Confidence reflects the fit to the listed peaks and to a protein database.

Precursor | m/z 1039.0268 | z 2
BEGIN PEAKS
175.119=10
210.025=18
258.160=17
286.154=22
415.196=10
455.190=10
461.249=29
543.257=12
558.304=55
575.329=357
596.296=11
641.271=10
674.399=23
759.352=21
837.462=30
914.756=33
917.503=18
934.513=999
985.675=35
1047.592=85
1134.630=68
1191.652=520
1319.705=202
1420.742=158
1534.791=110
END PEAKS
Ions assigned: 175.119 (y1 +R), 575.329 (y4 +PW(kyn)L), 674.399 (y5 +V), 837.462 (y6 +Y), 934.513 (y7 +P), 1047.592 (y8 +I), 1134.630 (y9 +S), 1191.652 (y10 +G), 1319.705 (y11 +Q), 1420.742 (y12 +T), 1534.791 (y13 +N), 286.154 (b2 +VW), 415.196 (b3 +E), 543.257 (b4 +Q), 461.249 (y3-NH3), 558.304 (y4-NH3), 258.160 (a2)
Candidates, best first:
1. VWEQNTQGSIPYVPW(kyn)LR: 0.85
Calculated mass: 2076.0429 Da
Mass error: -1.8 ppm
Matched intensity: 95%
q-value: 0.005
From protein: Betaine lipid synthase (BTA1, Q6DN05)
Species: Chlamydomonas reinhardtii
Residues the ladder does not order: V1-W2, P14-L16

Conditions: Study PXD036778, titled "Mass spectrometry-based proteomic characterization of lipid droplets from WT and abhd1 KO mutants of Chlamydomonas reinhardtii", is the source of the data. Organism of origin: Chlamydomonas reinhardtii. Lipid droplets isolated by sucrose gradient flotation from French-press lysed N-starved cells, detergent and salt washed, trypsin digested, nanoLC-MS/MS on Q Exactive HF, label-free. Recorded for this sample: material: isolated lipid droplets; treatment: nitrogen starvation; genotype: wild type. The digesting enzyme was trypsin. The experiment used Q Exactive HF as its mass spectrometer.